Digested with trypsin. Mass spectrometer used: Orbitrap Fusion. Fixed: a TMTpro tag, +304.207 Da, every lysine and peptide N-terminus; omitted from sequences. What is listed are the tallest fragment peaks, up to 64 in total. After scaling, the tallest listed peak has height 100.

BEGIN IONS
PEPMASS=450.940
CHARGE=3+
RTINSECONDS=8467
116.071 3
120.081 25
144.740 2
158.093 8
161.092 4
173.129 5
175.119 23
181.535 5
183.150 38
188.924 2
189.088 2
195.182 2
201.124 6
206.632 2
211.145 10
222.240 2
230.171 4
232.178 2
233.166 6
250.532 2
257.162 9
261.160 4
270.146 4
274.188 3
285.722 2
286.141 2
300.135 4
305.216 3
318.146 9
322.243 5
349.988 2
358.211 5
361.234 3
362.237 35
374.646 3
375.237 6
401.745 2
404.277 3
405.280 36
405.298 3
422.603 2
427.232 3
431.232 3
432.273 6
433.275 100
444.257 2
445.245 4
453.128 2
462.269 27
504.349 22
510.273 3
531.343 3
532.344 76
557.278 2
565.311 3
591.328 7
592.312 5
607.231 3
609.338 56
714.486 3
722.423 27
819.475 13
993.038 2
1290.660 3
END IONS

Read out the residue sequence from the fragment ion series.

At charge 3+, a precursor m/z of 450.940 gives a neutral mass of 1349.798 Da.

y series, reading in from the C-terminus, initial value water plus a proton (19.018):
y1 175.119: +156.101 = R
y2 274.188: +99.069 = V
y3 375.237: +101.049 = T
y4 462.269: +87.032 = S
y5 609.338: +147.069 = F
y6 722.423: +113.085 = L/I
y7 819.475: +97.052 = P
MH+ exceeds the last y ion by 531.33, corresponding to a gap (could be A + R, or L/I + N, or Q + V, after taking off the terminal +304.21, in either order)

b series, N-terminal end first, starting from the mass of a proton (1.007):
b1 362.237: +361.230 = G with the terminal +304.21
b2 433.275: +71.038 = A
b3 532.344: +99.069 = V

For the matched peptide, GAVPLFSTVR, the calculated mass is 1349.799 Da. The ladders do not distinguish L from I.

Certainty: secure, 99%
Fragment ions: imm(F) at 120.081, y1-NH3 at 158.093, int ST-CO at 161.092, int TV-CO at 173.129, y1 at 175.119, int PL-CO at 183.150, int ST at 189.088, int TV at 201.124, int PL at 211.145, int LF-CO at 233.166, y2-NH3 at 257.162, int LF at 261.160, y2 at 274.188, tag ion at 305.216, y3-NH3 at 358.211, b1 at 362.237, y3 at 375.237, a2 at 405.280, b2 at 433.275, y4-H2O at 444.257, y4-NH3 at 445.245, y4 at 462.269, a3 at 504.349, b3 at 532.344, y5-H2O at 591.328, y5-NH3 at 592.312, y5 at 609.338, y6 at 722.423, y7 at 819.475